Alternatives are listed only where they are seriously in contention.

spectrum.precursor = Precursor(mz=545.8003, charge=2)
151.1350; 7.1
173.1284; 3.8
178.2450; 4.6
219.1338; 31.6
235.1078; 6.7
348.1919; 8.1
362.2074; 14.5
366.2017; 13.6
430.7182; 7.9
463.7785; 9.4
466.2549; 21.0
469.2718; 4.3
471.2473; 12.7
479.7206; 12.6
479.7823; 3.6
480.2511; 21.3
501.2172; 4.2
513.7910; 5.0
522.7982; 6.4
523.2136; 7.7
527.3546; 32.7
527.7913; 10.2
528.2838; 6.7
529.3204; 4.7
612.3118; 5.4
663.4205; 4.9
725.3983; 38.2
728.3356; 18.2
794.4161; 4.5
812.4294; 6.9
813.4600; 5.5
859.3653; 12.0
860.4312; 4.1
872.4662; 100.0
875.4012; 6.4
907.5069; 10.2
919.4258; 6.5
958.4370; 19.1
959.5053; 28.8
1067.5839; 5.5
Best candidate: VIHDFLFSL
Confidence: confident, 98%
Modified residues: none
Chemical formula: C54H79N11O13
Monoisotopic mass: 1089.5859 Da
Error: +0.2 ppm
Bonds covered: 4 of 8
Order not shown by the fragments: V1-F5
Interpreted peaks: {"219.1338": "y2+", "235.1078": "internal FS", "348.1919": "y3-H2O+", "366.2017": "y3+", "430.7182": "y7-H2O++", "471.2473": "b8-H2O++", "480.2511": "b8++", "612.3118": "b5+", "725.3983": "b6+", "860.4312": "y7-H2O+", "872.4662": "b7+", "959.5053": "b8+"}

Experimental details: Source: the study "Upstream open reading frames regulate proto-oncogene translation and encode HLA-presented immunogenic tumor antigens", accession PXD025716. Species of origin: Homo sapiens. Sample conditions: material: CD34-enriched hematopoietic progenitor cells from mobilized blood; clinical group: benign (no hematological malignancy); extract: HLA class I peptides (W6/32 immunoaffinity); method: nano-LC-MS/MS, Orbitrap Fusion Lumos, CID, positive. Was there a digestion step? No, the peptides were measured without protease treatment. Fragmented using CID.